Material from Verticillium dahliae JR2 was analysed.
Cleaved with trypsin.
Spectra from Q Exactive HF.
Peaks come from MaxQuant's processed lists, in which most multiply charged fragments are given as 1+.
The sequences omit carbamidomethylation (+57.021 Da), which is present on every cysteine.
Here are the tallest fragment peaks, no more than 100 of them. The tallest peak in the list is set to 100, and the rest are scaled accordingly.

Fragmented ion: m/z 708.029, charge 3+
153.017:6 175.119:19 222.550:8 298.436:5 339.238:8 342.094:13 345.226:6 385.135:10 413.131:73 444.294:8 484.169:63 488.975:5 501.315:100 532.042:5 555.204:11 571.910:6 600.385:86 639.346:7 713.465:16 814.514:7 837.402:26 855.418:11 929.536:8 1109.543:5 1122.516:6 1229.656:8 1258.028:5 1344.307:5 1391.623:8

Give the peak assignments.
y1	175.119
PLK internal	339.238
b3	342.094
y3	345.226
a4	385.135
b4	413.131
y4	444.294
b5	484.169
y5	501.315
b6	555.204
y6	600.385
PLKNDA internal	639.346
y7	713.465
y8	814.514
y9	929.536
b11	1122.516
y12	1229.656
b14-H2O	1391.623

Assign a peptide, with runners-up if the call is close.
1) (pyro)-QDDAAAPLKNDADTLVGVVAR 99%

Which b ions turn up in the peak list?
b3, b4, b5, b6 and b11.